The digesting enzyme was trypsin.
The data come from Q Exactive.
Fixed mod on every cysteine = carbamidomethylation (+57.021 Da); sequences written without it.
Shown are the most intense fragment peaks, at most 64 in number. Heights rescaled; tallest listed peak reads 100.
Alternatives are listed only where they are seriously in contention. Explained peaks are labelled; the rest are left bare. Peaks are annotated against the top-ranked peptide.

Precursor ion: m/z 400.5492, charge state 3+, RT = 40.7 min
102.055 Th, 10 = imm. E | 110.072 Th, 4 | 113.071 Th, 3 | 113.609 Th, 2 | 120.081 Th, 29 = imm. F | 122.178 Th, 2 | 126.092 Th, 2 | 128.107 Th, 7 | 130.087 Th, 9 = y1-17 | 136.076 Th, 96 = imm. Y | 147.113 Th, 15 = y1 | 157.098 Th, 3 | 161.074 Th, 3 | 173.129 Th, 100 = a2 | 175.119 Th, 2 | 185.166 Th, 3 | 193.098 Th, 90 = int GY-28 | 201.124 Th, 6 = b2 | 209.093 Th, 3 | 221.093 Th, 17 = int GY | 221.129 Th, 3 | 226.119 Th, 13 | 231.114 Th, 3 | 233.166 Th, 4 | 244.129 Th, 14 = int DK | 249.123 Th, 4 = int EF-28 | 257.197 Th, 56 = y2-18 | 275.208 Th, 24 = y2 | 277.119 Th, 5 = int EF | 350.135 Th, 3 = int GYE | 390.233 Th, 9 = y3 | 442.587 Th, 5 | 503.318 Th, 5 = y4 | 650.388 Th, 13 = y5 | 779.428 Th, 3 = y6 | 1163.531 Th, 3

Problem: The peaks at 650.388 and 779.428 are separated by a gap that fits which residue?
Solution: The spacing comes out at 129.040. That corresponds to glutamate (E), residue mass 129.043.

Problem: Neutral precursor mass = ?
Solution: The m/z less the proton mass (1.00728), all multiplied by 3, is 1198.626 Da.

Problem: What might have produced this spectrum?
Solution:
- SLGYEFIDKK, very high

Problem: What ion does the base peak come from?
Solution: m/z: 173.129 | Ion: a2 | Description: the first 2 residues (SL), charge 1+, minus CO

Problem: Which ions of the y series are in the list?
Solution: y1, y2, y3, y4, y5 and y6.

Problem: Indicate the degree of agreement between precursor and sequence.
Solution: A theoretical m/z of 400.5484 puts the error at +2.0 ppm.

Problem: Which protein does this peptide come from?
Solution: BON domain-containing protein (HMPREF9195_01443, A0AA87NQD0, Treponema medium), residues 24 to 33.